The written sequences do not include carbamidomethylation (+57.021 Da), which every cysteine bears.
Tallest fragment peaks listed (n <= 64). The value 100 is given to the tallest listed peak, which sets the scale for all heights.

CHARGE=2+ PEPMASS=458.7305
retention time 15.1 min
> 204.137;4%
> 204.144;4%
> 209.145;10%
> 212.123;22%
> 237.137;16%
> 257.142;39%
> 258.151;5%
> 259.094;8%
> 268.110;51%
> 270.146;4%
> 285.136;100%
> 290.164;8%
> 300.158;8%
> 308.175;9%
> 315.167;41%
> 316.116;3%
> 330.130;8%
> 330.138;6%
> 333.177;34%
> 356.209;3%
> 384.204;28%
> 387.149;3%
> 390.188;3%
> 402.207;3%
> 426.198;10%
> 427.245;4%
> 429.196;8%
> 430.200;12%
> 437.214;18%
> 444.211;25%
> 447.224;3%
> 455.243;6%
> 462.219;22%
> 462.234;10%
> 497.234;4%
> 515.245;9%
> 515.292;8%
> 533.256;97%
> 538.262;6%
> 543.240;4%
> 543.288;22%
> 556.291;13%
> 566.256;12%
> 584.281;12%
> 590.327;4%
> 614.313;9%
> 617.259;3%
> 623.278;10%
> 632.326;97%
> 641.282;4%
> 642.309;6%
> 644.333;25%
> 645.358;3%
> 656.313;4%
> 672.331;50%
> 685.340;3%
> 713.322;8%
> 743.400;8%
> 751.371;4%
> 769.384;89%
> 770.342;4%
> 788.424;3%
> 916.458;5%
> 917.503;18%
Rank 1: FHVAEEGK
Match confidence: 99%
Also possible: none
Mass error: +1.5 ppm
Intensity explained: 66%
Observed mass: 915.446 Da
Residues whose order the peaks leave open: none
Assigned peaks: y2 (204.137), a2 (257.142), int(EE) (259.094), b2 (285.136), int(VAE) (300.158), y3-H2O (315.167), int(EEG) (316.116), int(AEE) (330.130), y3 (333.177), a3 (356.209), b3 (384.204), int(AEEG) (387.149), a4 (427.245), int(VAEE) (429.196), int(HVAE) (437.214), y4-H2O (444.211), b4 (455.243), y4 (462.219), y5-H2O (515.245), y5 (533.256), a5 (556.291), b5 (584.281), y6-H2O (614.313), y6 (632.326), b6 (713.322), y7-H2O (751.371), y7 (769.384), b7 (770.342), parent (916.458)

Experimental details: The study characterises the host–parasite interface between Ligula intestinalis plerocercoids and their fish host, the common bream. Proteomes of tegumental washes from the parasite surface and of body cavity washes from infected and uninfected bream were compared, with each sample run in duplicate. Sample conditions: extract: PBS wash with protease inhibitors. The proteins had been digested by trypsin. The peptides were measured on timsTOF Pro.